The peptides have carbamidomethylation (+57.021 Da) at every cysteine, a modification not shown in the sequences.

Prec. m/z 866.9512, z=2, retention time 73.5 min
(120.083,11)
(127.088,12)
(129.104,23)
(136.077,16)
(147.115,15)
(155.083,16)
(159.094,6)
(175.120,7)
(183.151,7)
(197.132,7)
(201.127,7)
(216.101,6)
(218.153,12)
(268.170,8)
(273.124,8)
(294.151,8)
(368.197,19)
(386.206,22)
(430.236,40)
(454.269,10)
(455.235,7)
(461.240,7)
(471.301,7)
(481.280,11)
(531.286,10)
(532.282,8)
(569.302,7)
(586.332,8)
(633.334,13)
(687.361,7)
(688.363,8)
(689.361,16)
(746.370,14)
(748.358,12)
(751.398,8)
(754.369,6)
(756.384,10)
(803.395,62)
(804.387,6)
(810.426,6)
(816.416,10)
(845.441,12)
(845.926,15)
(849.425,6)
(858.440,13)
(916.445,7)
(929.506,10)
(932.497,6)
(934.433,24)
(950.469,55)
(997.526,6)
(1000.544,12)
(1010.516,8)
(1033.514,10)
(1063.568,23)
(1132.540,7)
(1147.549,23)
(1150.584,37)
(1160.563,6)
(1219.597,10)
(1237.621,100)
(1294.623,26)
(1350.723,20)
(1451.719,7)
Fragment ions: no ion series assigned
Rank 1: no peptide assigned
Precursor neutral mass: 1731.888 Da

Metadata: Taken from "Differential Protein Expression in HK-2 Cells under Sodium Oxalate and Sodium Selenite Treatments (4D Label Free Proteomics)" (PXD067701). The sample material stems from Homo sapiens. Conditions of this sample: strain: HK-2; material: cells. Protein cleavage by trypsin. The instrument was Q Exactive, and the fragmentation method was HCD.